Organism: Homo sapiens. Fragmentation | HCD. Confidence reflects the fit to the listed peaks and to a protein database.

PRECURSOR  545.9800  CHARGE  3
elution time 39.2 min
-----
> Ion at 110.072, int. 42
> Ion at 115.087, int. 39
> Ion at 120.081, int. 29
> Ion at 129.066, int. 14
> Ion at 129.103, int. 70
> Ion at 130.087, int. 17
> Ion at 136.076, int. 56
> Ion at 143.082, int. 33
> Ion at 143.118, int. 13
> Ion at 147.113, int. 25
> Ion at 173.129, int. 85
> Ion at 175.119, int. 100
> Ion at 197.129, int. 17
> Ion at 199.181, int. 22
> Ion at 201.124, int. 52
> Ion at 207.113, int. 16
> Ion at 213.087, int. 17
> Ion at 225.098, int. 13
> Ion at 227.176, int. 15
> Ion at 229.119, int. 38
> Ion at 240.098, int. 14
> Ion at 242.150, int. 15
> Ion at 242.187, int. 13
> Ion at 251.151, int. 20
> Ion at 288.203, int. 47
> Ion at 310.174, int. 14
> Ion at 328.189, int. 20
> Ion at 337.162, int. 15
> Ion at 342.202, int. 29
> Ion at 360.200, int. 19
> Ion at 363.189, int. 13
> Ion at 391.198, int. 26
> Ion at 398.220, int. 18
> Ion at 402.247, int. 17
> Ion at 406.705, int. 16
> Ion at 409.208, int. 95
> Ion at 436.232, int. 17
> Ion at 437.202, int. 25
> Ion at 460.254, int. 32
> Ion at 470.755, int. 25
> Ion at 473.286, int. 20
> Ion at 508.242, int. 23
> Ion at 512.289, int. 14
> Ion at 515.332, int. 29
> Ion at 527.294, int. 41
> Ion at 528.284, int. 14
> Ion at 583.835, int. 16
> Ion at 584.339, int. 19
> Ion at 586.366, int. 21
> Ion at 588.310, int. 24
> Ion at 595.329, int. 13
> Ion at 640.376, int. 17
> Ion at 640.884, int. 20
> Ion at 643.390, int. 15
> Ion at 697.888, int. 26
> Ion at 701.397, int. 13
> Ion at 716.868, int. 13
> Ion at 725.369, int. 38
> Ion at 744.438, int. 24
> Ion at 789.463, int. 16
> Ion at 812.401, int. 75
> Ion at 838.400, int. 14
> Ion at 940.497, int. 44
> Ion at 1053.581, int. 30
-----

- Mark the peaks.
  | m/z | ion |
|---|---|
| 175.119 | y1 |
| 460.254 | y4 |
| 588.310 | y5 |
| 725.369 | y6 |
| 363.189 | y6++ |
| 812.401 | y7 |
| 406.705 | y7++ |
| 940.497 | y8 |
| 470.755 | y8++ |
| 1053.581 | y9 |
| 527.294 | y9++ |
| 583.835 | y10++ |
| 640.376 | y11++ |
| 697.888 | y12++ |
| 143.082 | b2 |
| 242.150 | b3 |
| 115.087 | a2 |
| 328.189 | VDL internal |
| 342.202 | DLI internal |
| 436.232 | HQGL internal |
| 110.072 | imm. H |
| 584.339 | y10++ isotope |

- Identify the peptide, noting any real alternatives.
    AAVDLIIKSHQGLDR 0.99

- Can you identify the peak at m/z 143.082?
  You are looking at b2 at m/z 143.082, which corresponds to the first 2 residues (AA), charge 1+.

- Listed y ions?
  y1, y4, y5, y6, y7, y8, y9, y10, y11 and y12.